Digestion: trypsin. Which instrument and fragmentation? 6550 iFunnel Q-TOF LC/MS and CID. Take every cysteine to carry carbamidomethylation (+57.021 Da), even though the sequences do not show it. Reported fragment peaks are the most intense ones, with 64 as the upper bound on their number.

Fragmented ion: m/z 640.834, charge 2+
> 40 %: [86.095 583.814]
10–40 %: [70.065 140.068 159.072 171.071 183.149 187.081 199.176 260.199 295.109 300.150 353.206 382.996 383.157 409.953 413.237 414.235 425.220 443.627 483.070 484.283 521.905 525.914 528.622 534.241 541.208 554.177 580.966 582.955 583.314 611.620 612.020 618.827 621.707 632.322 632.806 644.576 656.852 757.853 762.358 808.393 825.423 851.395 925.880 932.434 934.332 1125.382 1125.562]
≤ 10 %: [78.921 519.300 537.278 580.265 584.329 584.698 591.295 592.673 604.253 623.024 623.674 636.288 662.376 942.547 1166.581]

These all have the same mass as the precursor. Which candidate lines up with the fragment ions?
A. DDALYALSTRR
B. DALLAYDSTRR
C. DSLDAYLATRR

Answer: B

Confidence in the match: fairly confident
Matched peaks:
86.10	immonium L/I
159.07	a_2
300.15	b_3
413.24	b_4
484.28	b_5
519.30	y_4
583.31	y_10^2
632.32	parent-NH3^2
762.36	b_7
851.40	y_7-NH3
932.43	b_9-H2O